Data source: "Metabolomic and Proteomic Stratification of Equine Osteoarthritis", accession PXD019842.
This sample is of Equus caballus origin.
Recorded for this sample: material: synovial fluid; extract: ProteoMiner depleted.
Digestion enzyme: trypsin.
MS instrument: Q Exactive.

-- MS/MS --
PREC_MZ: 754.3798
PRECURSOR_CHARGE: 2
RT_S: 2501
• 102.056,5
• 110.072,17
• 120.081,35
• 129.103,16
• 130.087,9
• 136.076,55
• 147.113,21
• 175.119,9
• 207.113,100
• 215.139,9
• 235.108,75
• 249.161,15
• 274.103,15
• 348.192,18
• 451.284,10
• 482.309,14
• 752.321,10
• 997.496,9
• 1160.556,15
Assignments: 147.113 [y1 +K]; 482.309 [y4 +HVV]; 997.496 [y8]; 1160.556 [y9 +Y]; 235.108 [b2 +SF]; 348.192 [b3 +L]; 129.103 [y1-H2O]; 130.087 [y1-NH3]; 207.113 [a2]; 102.056 [immonium E]; 110.072 [immonium H]; 120.081 [immonium F]; 136.076 [immonium Y]
Potential peptides:
- SFLYEQEEHVVK, highly likely, 90%
Mods: none
Chemical formula: C69H102N16O22
Error: +6.4 ppm
Bonds covered: 5 of 11
Taxon: Equus caballus
Precursor neutral mass: 1506.745 Da
Residues whose order the peaks leave open: S1-F2, E5-E8, H9-V11